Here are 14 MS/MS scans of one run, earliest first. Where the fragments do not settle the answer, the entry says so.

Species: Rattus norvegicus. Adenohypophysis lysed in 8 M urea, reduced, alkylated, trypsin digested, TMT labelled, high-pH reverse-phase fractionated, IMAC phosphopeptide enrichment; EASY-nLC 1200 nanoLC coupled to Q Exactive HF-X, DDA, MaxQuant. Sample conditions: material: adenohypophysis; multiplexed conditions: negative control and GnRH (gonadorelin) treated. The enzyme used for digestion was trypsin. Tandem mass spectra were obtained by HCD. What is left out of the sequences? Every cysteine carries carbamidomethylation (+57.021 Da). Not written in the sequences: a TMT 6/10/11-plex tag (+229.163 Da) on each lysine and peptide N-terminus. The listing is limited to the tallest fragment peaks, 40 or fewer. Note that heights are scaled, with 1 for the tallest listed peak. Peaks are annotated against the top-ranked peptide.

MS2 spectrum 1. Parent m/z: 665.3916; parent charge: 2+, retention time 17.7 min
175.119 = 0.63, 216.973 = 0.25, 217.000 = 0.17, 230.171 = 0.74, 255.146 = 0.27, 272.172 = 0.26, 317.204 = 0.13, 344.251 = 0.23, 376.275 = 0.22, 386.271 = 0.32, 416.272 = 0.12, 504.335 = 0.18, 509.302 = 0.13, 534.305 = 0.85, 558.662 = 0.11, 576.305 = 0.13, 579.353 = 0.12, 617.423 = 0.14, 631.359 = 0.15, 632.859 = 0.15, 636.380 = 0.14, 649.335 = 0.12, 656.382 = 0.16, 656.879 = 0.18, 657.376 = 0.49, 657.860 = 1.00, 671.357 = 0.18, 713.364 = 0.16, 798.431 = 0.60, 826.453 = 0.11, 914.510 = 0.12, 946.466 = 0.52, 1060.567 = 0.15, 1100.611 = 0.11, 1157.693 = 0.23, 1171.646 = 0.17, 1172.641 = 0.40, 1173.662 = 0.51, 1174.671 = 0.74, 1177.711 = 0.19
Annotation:
230.171,cleaved tag
317.204,b1
376.275,y1
416.272,b2
504.335,y2
576.305,b3
617.423,y3
656.382,prec-H2O(2+)
656.879,prec-NH3(2+)
713.364,b4
826.453,b5
914.510,y5
Call: SVCHLQK 90%
Mods: only the fixed ones | Calculated mass: 1328.7640 Da

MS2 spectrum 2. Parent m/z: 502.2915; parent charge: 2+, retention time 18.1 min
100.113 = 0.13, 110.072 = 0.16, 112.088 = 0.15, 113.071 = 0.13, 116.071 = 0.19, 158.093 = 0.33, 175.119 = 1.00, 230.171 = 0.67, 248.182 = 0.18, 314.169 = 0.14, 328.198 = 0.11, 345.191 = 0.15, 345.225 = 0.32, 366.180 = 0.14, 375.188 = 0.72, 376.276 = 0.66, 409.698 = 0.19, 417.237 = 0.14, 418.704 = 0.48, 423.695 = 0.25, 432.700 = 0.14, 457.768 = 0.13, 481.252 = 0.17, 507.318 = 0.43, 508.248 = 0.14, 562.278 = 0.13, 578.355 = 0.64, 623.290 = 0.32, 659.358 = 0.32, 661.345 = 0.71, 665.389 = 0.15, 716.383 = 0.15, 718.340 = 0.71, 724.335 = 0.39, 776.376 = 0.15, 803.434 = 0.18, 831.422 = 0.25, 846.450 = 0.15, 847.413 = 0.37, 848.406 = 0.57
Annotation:
112.088,immonium R-NH3
158.093,y1-NH3
175.119,y1
230.171,cleaved tag
328.198,y3-NH3
345.225,y3
659.358,b5
716.383,b6
Call: GSAVDGLR 75%; or GATEAGIR 10%
The fragments do not clearly separate these candidates.
Another precursor seems to contribute: DVGCGLR, 2+, precursor 503.27. Ions: y5 562.278, y6 661.345, b5 718.340, b6 831.422

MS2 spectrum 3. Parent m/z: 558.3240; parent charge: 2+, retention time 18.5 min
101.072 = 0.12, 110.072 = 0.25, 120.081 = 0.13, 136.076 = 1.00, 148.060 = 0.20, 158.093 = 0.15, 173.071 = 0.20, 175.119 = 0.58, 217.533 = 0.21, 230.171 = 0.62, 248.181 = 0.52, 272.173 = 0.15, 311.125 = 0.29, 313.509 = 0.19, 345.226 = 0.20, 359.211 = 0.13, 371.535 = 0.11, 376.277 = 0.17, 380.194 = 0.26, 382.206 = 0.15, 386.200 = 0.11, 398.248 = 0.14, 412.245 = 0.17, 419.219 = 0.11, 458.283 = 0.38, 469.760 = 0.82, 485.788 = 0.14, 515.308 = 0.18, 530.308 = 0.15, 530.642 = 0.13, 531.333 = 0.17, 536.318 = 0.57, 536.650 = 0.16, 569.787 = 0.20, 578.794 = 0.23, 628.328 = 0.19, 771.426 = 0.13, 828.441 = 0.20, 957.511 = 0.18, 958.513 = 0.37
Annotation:
101.072,immonium Q
158.093,y1-NH3
175.119,y1
230.171,cleaved tag
345.226,y3
771.426,b5
828.441,b6
Call: GLQNEGIR 90%
Mods: only the fixed ones | Calculated mass: 1114.6298 Da

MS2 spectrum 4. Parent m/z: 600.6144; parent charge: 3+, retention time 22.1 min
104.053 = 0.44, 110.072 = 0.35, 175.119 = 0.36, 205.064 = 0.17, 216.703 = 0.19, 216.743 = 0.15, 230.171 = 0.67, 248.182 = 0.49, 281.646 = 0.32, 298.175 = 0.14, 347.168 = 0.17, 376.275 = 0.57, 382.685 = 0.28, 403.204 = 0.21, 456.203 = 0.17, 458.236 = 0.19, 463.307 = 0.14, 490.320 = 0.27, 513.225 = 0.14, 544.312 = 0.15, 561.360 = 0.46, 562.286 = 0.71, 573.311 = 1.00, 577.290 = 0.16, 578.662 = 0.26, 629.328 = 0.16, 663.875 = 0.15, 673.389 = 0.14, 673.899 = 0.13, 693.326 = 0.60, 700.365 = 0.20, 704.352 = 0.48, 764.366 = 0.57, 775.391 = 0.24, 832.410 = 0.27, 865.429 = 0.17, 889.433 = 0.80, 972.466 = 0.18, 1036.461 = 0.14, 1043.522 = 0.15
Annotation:
104.053,immonium M
175.119,y1
205.064,internal M[Oxidation]G
230.171,cleaved tag
403.204,y3
456.203,y13(3+)
562.286,b3
573.311,y5
629.328,b4-CH4SO
693.326,b4
700.365,b5-CH4SO
704.352,y6
764.366,b5
775.391,y7
832.410,y8
889.433,y9
972.466,y10-CH4SO
1036.461,y10
Call: M[Oxidation]GQMAM[Oxidation]GGAMGINNR 99%
Mods: oxidation on M1 and oxidation on M6 | Calculated mass: 1798.8150 Da

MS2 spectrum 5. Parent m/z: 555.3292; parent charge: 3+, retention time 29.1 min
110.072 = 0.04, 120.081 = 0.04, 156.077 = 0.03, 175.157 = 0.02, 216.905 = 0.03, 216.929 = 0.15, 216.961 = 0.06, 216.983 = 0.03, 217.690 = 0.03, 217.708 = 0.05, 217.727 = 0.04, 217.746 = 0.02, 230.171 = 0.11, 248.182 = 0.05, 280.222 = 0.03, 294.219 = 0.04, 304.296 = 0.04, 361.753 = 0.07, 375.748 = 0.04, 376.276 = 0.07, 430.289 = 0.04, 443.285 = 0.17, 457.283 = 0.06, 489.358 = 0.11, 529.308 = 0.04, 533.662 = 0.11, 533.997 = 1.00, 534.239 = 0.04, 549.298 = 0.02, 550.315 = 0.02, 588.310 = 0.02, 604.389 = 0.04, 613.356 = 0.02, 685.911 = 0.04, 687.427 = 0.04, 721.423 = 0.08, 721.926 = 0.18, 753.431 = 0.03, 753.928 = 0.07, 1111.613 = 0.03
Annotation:
230.171,cleaved tag
294.219,b1(2+)
375.748,b2(2+)
376.276,y1
457.283,b3(2+)
489.358,y2
533.997,prec-CH4SO(3+)
588.310,b5(2+)
604.389,y3
687.427,y4-CH4SO
1111.613,b5-CH4SO
Call: KYYM[Oxidation]DLK 90%
Mods: oxidation on M4 | Calculated mass: 1662.9624 Da

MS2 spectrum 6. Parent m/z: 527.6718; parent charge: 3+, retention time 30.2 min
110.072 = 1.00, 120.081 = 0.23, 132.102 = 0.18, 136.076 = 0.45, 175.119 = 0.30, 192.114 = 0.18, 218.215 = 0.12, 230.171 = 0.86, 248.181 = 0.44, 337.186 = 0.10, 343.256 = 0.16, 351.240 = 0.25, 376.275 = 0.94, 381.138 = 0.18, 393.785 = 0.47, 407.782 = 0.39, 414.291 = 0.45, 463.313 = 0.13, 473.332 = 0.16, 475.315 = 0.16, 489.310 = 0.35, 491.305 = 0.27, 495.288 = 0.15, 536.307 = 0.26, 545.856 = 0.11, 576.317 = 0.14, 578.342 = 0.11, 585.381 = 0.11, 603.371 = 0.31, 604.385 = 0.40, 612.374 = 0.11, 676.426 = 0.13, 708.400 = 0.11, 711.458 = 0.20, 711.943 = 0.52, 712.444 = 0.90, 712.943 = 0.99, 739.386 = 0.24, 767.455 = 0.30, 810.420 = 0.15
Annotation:
136.076,immonium Y
230.171,cleaved tag
351.240,b2(2+)
376.275,y1
407.782,b3(2+)
489.310,b4(2+)
491.305,y2
545.856,b5(2+)
603.371,b6(2+)
604.385,y3
767.455,y4
Call: KNIYIDK 99%
Mods: only the fixed ones | Calculated mass: 1579.9906 Da

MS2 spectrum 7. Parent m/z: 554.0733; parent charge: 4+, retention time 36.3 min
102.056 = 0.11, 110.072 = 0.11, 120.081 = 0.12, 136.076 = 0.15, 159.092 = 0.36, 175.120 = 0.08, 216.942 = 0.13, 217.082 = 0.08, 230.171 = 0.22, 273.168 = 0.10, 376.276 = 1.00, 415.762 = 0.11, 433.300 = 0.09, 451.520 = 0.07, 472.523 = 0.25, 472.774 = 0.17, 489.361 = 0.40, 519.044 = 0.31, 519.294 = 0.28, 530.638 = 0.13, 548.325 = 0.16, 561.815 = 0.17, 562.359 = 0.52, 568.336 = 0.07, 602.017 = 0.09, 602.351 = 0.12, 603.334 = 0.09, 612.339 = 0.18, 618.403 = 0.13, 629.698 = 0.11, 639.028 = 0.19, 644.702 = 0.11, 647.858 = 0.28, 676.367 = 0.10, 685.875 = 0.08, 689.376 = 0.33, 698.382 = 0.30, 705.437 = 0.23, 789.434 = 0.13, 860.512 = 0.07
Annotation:
102.056,immonium E
136.076,immonium Y
217.082,internal SE
230.171,cleaved tag
376.276,y1
415.762,b3(2+)
489.361,y2
561.815,b5(2+)
603.334,b6-H2O(2+)
612.339,b6(2+)
618.403,y3
647.858,b7(2+)
689.376,b8-H2O(2+)
698.382,b8(2+)
705.437,y4
789.434,b10-H2O(2+)
Call: QKDYETATLSEIK 99%
Mods: only the fixed ones | Calculated mass: 2212.2559 Da

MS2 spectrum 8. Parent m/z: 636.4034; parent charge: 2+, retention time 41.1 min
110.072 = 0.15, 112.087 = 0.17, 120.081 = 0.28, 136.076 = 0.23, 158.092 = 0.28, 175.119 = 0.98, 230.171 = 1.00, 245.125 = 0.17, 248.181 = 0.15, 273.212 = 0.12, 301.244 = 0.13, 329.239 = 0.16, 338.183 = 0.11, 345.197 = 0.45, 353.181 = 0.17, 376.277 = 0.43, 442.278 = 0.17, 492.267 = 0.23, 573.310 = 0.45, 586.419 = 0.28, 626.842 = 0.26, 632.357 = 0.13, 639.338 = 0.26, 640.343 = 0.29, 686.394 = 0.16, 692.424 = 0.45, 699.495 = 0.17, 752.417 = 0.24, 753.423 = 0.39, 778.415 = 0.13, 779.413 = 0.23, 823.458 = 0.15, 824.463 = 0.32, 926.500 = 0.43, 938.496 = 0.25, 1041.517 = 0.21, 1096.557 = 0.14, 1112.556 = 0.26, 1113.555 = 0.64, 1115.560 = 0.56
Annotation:
230.171,cleaved tag
301.244,a1
329.239,b1
376.277,y1
573.310,b3
586.419,y3
686.394,b4
699.495,y4
Call: VEDLPLK 90%
Mods: only the fixed ones | Calculated mass: 1270.7902 Da

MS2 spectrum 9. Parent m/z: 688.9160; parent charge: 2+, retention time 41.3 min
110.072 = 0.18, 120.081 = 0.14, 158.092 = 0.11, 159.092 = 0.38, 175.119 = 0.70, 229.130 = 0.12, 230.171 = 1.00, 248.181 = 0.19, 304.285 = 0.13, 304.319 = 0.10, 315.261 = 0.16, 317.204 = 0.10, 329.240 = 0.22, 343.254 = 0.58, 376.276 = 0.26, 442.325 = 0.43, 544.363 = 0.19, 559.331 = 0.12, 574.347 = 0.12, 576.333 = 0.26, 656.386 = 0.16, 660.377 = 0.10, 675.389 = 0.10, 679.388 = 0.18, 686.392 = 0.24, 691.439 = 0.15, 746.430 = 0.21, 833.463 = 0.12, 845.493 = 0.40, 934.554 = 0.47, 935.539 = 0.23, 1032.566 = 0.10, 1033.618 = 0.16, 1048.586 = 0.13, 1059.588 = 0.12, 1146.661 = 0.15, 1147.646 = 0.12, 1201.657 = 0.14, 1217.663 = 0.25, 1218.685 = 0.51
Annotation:
120.081,immonium F
230.171,cleaved tag
329.240,b1
376.276,y1
442.325,b2
544.363,y3
686.392,b4
691.439,y4
833.463,b5
1048.586,y7
Call: VIEDFPAK 99%
Mods: only the fixed ones | Calculated mass: 1375.8117 Da

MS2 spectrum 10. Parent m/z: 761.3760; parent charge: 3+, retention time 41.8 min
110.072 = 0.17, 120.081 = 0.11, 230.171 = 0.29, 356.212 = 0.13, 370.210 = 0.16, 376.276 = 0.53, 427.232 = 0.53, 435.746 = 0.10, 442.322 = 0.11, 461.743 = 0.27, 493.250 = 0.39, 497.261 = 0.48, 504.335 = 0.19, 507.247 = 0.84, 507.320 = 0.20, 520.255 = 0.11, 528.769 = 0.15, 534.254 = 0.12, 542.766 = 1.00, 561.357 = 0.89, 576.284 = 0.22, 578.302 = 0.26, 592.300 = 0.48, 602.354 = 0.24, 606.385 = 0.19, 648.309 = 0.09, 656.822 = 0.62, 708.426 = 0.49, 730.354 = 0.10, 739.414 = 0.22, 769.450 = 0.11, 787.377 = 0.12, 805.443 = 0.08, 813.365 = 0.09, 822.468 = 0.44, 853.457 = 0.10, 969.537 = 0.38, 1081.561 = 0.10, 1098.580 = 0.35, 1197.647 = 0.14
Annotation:
120.081,immonium F
230.171,cleaved tag
376.276,y1
507.320,y2
606.385,y3
769.450,y4
813.365,b5
Call: DFSSM[Oxidation]VSAEEGQYVMK 90%
Mods: oxidation on M5 | Calculated mass: 2281.1012 Da

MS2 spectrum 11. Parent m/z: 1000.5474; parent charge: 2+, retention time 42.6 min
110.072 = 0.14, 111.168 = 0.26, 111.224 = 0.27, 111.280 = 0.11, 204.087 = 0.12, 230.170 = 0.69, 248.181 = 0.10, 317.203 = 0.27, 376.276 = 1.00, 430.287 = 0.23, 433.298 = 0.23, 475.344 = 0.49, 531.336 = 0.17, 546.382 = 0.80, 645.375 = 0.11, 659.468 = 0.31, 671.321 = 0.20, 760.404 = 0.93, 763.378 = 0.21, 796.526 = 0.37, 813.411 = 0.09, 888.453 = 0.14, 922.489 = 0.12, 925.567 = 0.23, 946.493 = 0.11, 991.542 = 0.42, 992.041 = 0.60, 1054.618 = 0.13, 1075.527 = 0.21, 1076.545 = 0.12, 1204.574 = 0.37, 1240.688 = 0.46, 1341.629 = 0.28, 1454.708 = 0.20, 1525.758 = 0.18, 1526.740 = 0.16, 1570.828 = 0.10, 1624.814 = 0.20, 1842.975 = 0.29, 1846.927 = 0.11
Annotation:
110.072,immonium H
230.170,cleaved tag
317.203,b1
376.276,y1
430.287,b2
475.344,y2
531.336,b3
546.382,y3
645.375,b4
659.468,y4
671.321,b9(2+)
760.404,b5
763.378,b11(2+)
796.526,y5
925.567,y6
946.493,b6
991.542,prec-H2O(2+)
992.041,prec-NH3(2+)
1054.618,y7
1075.527,b7
1204.574,b8
1240.688,y8
1341.629,b9
1454.708,b10
1525.758,b11
1624.814,b12
Call: SLTNDWEEHLAVK 99%
Mods: only the fixed ones | Calculated mass: 1999.0780 Da

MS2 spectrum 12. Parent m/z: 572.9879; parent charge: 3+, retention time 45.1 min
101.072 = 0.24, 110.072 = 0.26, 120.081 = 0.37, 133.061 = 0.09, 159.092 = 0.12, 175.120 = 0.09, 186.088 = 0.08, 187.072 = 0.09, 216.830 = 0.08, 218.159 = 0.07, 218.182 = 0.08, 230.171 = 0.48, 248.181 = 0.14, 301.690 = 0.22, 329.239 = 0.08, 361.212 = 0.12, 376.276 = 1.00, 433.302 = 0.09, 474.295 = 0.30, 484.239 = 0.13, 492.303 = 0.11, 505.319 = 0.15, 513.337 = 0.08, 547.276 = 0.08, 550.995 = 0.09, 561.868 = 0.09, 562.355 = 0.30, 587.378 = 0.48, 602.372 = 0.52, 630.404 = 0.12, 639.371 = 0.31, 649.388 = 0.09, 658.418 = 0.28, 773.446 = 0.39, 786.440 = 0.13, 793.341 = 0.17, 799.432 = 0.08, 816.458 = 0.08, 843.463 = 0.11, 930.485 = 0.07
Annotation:
101.072,immonium Q
120.081,immonium F
186.088,internal GQ
230.171,cleaved tag
301.690,y3(2+)
329.239,b1
376.276,y1
474.295,b2-H2O
492.303,b2
505.319,y2
602.372,y3
639.371,b3
786.440,b4
843.463,b5
Call: VYFFGSGQPEK 99%
Mods: only the fixed ones | Calculated mass: 1715.9289 Da

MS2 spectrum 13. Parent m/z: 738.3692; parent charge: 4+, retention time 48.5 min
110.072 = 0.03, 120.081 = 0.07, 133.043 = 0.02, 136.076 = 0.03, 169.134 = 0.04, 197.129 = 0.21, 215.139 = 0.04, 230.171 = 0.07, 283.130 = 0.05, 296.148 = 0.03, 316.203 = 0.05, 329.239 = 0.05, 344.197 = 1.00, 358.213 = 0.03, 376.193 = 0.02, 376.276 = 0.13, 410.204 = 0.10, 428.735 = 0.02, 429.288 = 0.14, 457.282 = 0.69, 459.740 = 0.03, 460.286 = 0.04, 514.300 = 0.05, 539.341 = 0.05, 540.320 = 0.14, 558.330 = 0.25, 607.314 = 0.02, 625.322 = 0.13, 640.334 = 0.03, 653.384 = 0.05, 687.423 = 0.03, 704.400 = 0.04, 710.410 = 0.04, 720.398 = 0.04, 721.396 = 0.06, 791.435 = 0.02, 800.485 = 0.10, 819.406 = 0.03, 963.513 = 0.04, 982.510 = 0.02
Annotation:
120.081,immonium F
133.043,immonium C(cam)
136.076,immonium Y
230.171,cleaved tag
329.239,b1
376.276,y1
460.286,b2
539.341,y2
653.384,y3
704.400,b4
791.435,b5
963.513,b7
982.510,y6
Call: VMPFSTACGTPLSNFESNQNYK 90%
Mods: only the fixed ones | Calculated mass: 2949.4407 Da

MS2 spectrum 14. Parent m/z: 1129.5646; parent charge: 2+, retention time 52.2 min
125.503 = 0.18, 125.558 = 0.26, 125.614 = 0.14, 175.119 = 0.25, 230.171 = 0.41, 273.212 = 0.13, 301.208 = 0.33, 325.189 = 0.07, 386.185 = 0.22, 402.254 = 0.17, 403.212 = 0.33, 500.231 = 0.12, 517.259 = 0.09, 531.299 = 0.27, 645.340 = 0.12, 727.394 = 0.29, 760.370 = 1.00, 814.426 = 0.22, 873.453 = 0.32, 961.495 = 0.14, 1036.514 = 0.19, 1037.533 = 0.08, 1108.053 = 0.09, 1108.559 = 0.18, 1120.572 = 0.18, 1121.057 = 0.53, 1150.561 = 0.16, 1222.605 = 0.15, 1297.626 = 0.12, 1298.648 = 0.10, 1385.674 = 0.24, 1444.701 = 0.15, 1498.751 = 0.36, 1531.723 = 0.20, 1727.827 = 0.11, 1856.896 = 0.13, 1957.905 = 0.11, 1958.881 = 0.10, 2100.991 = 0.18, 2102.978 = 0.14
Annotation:
175.119,y1
230.171,cleaved tag
273.212,a1
301.208,b1
325.189,internal PLN
386.185,y3-NH3
402.254,b2
403.212,y3
500.231,y4-NH3
517.259,y4
531.299,b3
645.340,b4
727.394,y6
760.370,b5
814.426,y7
873.453,b6
961.495,y8
1036.514,b7
1108.559,y9
1121.057,prec-NH3(2+)
1150.561,b8
1222.605,y10
1297.626,b9
1385.674,y11
1444.701,b10
1498.751,y12
1531.723,b11
1727.827,y14
1957.905,y16
Call: ATENDIYNFFSPLNPMR 99%
Mods: only the fixed ones | Calculated mass: 2257.1040 Da